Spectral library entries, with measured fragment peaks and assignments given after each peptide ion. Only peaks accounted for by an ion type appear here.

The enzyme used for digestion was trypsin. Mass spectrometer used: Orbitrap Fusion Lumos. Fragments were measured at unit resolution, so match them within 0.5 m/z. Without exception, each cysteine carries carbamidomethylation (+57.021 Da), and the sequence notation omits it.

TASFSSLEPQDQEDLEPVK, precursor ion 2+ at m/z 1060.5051
120.14 32 immonium F
130.09 16 y(1)-NH3
173.15 40 b(2)
242.13 49 b(3)-H2O
246.37 14 y(2)
260.19 25 b(3)
343.24 100 y(3)
472.27 19 y(4)
581.33 20 b(6)
585.41 26 y(5)
714.18 34 y(12)(2+)
Estimated confidence: 98%

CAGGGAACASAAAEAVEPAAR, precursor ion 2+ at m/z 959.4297
133.00 27 a(1)
175.19 38 y(1)
204.11 30 a(2)
229.16 15 y(2)-NH3
232.12 58 b(2)
403.21 24 b(5)
414.24 100 y(4)
415.34 39 y(4)+i
474.20 28 b(6)
543.20 20 y(5)
545.19 19 b(7)
642.22 20 y(6)
687.25 17 b(8)-H2O
776.10 8 b(9)
913.45 26 y(9)
984.60 19 y(10)
985.47 7 y(10)+i
Estimated confidence: 99%

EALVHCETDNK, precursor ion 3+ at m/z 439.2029
102.04 8 a(1)
110.11 31 immonium H
129.15 68 y(1)-H2O
147.12 100 y(1)
173.17 18 a(2)
201.08 6 b(2)
244.12 14 y(2)-NH3
261.15 44 y(2)
276.14 24 b(5)(2+)
411.20 35 b(7)-H2O(2+)
452.27 32 y(7)(2+)
477.10 9 y(4)
501.72 12 y(8)(2+)
558.33 9 y(9)(2+)
766.28 27 y(6)
Estimated confidence: 99%

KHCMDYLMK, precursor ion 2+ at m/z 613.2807
104.06 16 immonium M
110.15 61 immonium H
129.10 59 y(1)-H2O
136.06 12 immonium Y
147.10 43 y(1)
260.06 11 y(2)-H2O
266.12 19 b(2)
278.20 39 y(2)
391.28 25 y(3)
549.30 100 y(8)(2+)
554.21 24 y(4)
604.48 81 prec-H2O(2+)
672.27 9 b(5)
800.27 18 y(6)
835.25 23 b(6)
960.36 29 y(7)
Estimated confidence: 99%

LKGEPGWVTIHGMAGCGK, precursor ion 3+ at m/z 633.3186
110.19 15 immonium H
129.08 100 y(1)-H2O
147.01 7 y(1)
158.95 12 immonium W
204.11 14 y(2)
242.15 14 b(2)
409.19 19 y(8)(2+)
421.15 7 y(4)
492.34 11 y(5)
680.37 36 y(7)
681.18 6 y(7)+i
735.87 44 y(14)(2+)
768.30 8 b(7)
817.26 42 y(8)
818.22 4 y(8)+i
829.07 9 y(16)(2+)
930.40 11 y(9)
Estimated confidence: 99%